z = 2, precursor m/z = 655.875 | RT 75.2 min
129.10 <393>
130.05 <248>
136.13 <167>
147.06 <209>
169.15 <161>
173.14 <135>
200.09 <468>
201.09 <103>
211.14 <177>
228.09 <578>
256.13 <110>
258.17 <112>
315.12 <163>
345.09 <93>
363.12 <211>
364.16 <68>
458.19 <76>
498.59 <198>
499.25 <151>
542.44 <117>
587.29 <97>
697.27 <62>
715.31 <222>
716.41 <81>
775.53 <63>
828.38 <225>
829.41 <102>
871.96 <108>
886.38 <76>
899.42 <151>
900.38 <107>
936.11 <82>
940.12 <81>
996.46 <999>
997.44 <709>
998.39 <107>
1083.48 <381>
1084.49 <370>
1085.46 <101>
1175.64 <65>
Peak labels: y3 = 345.09, y4 = 458.19, y5 = 587.29, y6 = 715.31, y7 = 828.38, y8 = 899.42, y9 = 996.46, y10 = 1083.48, y10²⁺ = 542.44, b2 = 228.09, b3 = 315.12, y6-H2O = 697.27, b2-NH3 = 211.14, a2 = 200.09, y6+i = 716.41, y7+i = 829.41, y8+i = 900.38, y9+i = 997.44
Candidate: NLSPALQELGLR, 99%
Mods: none; Monoisotopic mass: 1309.7354 Da; Explained intensity: 59%; Order not fixed by the main ion series: N1-L2, G10-R12

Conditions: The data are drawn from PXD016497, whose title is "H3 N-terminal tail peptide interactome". The biological source of the sample is Xenopus laevis. Recorded for this sample: material: egg extract; extract: biotinylated H3.3 N-terminal tail peptide pull-down, streptavidin beads. Digestion: trypsin. Setup: Orbitrap Fusion, HCD. MS2 resolution: low (0.5 m/z tolerance).